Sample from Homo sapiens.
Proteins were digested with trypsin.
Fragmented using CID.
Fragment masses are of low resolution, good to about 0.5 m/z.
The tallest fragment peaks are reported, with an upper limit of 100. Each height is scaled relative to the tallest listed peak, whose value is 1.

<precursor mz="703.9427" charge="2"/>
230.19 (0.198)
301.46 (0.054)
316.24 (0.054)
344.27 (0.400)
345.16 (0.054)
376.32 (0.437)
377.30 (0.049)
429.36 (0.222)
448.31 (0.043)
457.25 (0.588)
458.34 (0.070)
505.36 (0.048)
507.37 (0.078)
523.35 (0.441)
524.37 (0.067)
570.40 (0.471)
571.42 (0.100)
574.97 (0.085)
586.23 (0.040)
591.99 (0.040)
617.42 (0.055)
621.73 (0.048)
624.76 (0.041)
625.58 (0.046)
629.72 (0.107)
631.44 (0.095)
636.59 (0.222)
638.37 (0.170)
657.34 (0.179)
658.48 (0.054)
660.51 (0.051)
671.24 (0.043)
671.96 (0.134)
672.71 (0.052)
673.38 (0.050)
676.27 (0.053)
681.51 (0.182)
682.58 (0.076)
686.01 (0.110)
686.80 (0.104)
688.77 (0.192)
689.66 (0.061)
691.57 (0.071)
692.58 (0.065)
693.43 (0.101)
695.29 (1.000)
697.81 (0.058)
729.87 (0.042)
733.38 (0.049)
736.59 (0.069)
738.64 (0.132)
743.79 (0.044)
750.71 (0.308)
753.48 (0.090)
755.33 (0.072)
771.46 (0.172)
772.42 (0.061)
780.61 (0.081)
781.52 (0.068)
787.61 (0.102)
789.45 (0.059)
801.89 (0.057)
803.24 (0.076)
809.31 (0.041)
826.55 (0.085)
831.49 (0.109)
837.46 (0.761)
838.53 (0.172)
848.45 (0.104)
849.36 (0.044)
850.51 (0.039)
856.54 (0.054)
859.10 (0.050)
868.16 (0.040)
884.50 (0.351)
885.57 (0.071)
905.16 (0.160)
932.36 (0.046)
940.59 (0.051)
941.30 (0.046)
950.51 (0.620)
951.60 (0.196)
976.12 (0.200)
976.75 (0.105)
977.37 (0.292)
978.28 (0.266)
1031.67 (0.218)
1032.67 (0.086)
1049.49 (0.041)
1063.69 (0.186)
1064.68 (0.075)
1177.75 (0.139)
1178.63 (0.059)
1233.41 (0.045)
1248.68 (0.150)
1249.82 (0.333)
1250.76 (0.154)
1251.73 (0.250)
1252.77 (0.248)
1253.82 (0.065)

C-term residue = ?
Lysine, symbol K.

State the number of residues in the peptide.
Length: 8 residues.

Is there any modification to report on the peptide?
Yes, namely a TMT 6/10/11-plex tag on the N-terminus and a TMT 6/10/11-plex tag on K8.

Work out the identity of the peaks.
316.24 a1, 344.27 b1, 376.32 y1, 377.30 y1 iso1, 429.36 a2, 457.25 b2, 458.34 b2 iso1, 505.36 y2-H2O, 523.35 y2, 524.37 y2 iso1, 570.40 b3, 571.42 b3 iso1, 636.59 y3, 657.34 b4, 658.48 b4 iso1, 695.29 parent-H2O^2, 733.38 y4-NH3, 750.71 y4, 753.48 b5-H2O, 771.46 b5, 772.42 b5 iso1, 837.46 y5, 838.53 y5 iso1, 856.54 a6, 884.50 b6, 885.57 b6 iso1, 950.51 y6, 951.60 y6 iso1, 1031.67 b7, 1032.67 b7 iso1, 1063.69 y7, 1064.68 y7 iso1

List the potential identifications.
(tmt)-NIISNLFK(tmt)
ID confidence: very strong

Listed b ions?
b1, b2, b3, b4, b5, b6 and b7.

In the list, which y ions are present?
y1, y2, y3, y4, y5, y6 and y7.